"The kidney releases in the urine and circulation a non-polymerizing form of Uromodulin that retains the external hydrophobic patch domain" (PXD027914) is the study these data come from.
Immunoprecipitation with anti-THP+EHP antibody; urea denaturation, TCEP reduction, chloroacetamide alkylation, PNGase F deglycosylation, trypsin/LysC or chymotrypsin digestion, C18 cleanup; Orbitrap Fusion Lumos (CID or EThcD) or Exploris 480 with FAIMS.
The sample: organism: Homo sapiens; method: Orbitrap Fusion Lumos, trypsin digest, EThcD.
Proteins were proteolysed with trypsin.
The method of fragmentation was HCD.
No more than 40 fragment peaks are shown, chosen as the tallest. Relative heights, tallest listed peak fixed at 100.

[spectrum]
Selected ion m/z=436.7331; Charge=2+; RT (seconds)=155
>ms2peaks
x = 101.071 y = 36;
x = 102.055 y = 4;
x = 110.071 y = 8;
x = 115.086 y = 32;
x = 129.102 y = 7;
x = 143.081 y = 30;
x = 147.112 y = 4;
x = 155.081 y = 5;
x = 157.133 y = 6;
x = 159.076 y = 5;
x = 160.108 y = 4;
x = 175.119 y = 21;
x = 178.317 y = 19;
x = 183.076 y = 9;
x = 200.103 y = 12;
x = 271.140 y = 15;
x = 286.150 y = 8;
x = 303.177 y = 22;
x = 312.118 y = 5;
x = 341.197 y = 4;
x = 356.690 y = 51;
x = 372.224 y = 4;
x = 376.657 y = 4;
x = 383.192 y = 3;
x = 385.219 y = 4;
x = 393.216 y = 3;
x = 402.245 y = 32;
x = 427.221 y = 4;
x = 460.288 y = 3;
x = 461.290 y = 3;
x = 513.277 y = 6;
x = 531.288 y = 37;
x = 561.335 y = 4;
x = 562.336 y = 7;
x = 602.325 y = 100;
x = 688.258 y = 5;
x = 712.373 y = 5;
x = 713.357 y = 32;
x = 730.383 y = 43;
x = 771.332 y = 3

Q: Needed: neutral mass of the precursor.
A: Take the m/z, subtract 1.00728, multiply what remains by 2, and you get 871.452 Da.

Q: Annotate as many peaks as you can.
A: {"175.119": "y1", "303.177": "y2", "402.245": "y3", "531.288": "y4", "602.325": "y5", "730.383": "y6", "143.081": "b2", "271.140": "b3", "286.150": "y2-NH3", "385.219": "y3-NH3", "513.277": "y4-H2O", "712.373": "y6-H2O", "713.357": "y6-NH3", "356.690": "y6-H2O(2+)", "115.086": "a2", "200.103": "int AQ", "101.071": "immonium Q", "102.055": "immonium E"}

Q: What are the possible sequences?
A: AAQAEVQR
Confidence: 99%

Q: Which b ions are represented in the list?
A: b2 and b3.